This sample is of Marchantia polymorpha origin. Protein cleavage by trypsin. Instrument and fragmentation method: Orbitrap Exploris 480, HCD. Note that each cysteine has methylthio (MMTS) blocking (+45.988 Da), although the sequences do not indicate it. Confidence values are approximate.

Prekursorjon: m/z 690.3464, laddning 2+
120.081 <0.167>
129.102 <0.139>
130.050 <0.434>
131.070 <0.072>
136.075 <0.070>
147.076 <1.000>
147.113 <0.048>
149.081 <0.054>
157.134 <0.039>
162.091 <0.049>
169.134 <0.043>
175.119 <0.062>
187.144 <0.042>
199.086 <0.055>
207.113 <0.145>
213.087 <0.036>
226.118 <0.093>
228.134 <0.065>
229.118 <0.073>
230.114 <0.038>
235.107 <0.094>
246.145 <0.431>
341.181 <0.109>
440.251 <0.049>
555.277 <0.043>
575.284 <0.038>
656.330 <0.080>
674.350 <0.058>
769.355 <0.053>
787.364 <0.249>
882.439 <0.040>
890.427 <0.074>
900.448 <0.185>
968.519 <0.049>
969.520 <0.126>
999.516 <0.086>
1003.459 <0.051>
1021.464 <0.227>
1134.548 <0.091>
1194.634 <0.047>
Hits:
* FSPDKVDTMIVQ, 99%
Share of listed intensity explained: 65%
Backbone bonds with an ion: 7 of 11
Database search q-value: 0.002
From protein: Nop domain-containing protein (AXG93_3105s1200, A0A176WKQ4)
Position in protein: 249-260
Cleavage: one end was not made by the enzyme
Fragment ions: 147.08 [y1]; 130.05 [y1-17]; 246.15 [y2]; 1021.46 [b9]; 120.08 [immonium F]; 207.11 [a2]; 341.18 [PDK internal]; 235.11 [b2]; 1134.55 [b10]; 890.43 [b8]; 229.12 [y2-17]; 228.13 [y2-18]; 674.35 [b6]; 1003.46 [b9-18]; 440.25 [PDKV internal]; 555.28 [PDKVD internal]; 575.28 [b5]; 213.09 [PD internal]